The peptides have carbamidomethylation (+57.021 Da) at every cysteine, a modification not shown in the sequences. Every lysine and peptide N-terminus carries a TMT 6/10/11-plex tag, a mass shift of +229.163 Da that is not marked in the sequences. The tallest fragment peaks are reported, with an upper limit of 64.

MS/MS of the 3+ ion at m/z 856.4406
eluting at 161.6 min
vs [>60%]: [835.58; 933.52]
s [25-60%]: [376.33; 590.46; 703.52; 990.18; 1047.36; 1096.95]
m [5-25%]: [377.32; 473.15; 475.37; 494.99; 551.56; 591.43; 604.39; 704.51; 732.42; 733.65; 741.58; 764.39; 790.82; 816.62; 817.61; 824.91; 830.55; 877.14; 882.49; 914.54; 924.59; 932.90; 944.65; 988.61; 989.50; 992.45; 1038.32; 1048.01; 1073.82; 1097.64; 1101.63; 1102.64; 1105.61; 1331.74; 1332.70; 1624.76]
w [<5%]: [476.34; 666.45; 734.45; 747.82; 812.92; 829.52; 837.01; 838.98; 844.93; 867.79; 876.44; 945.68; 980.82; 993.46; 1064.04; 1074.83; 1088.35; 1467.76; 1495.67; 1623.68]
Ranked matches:
* DQMQQQLN(+0.98)DYEQLLDVK, 90%
Modifications: deamidation on N8
Precursor error: +0.4 ppm
Matched intensity: 55%
Neutral mass: 2566.300 Da
Fragment assignments: 376.33 [y1]; 475.37 [y2]; 590.46 [y3]; 703.52 [y4]; 816.62 [y5]; 944.65 [y6]; 1073.82 [y7]; 1048.01 [y15^2]; 604.39 [b3]; 732.42 [b4]; 988.61 [b6]; 1101.63 [b7]; 551.56 [b7^2]; 1331.74 [b9]; 666.45 [b9^2]; 747.82 [b10^2]; 1623.68 [b11]; 876.44 [b12^2]; 932.90 [b13^2]; 989.50 [b14^2]; 1047.36 [b15^2]; 1096.95 [b16^2]; 377.32 [y1 M+1]; 476.34 [y2 M+1]; 591.43 [y3 M+1]; 704.51 [y4 M+1]; 817.61 [y5 M+1]; 945.68 [y6 M+1]; 1074.83 [y7 M+1]; 1102.64 [b7 M+1]; 1332.70 [b9 M+1]

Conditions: Biological source: Homo sapiens. Conditions of this sample: run type: fraction series; strain: Jurkat; material: cells; health: T-cell acute lymphoblastic leukemia cell line; time: 4 hours; tmt channels: vehicle (DMSO) x3, ALV1 1 µM, ALV2 1 µM; fraction: 24. Digestion protease: trypsin. Instrument and fragmentation method: Orbitrap Fusion Lumos, CID. Fragment m/z values are accurate only to about 0.5.